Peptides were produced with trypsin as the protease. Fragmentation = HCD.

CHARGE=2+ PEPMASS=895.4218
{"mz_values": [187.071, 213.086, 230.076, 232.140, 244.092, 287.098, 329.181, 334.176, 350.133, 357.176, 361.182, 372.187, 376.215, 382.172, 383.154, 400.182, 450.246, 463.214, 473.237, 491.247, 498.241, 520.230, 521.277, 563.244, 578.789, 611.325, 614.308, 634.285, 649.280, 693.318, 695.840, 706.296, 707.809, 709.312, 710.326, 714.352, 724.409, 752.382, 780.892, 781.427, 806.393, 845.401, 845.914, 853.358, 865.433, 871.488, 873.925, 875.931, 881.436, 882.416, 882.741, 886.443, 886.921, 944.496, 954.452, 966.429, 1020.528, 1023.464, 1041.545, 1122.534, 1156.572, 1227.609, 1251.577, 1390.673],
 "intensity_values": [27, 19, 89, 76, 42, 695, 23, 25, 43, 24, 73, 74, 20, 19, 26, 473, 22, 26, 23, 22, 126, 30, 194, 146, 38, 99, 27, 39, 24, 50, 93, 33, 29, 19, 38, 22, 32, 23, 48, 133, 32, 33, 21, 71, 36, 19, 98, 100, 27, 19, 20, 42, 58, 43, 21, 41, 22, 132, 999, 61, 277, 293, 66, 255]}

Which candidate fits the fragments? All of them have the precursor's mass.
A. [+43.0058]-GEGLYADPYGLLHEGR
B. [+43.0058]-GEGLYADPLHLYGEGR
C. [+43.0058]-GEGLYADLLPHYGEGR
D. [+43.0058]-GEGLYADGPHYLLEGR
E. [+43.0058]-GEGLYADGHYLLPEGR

Choice A, [+43.0058]-GEGLYADPYGLLHEGR. Ion matches (b and y): 22 for A, 19 for B, 18 for C, 18 for D and 18 for E.

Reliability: 99%
Ion assignments: y2 (232.14), y3 (361.18), y4 (498.24), y5 (611.33), y6 (724.41), y7 (781.43), y8 (944.50), y9 (1041.55), y9^2 (521.28), y10 (1156.57), y10^2 (578.79), y11 (1227.61), y11^2 (614.31), y12 (1390.67), y12^2 (695.84), y13^2 (752.38), y14^2 (780.89), b2 (230.08), b3 (287.10), b4 (400.18), b5 (563.24), b6 (634.29), b4-18 (382.17), a4 (372.19), precursor-17^2 (886.92), int. EG (187.07), int. DP (213.09), int. GLY (334.18), int. YAD (350.13), int. EGLY (463.21)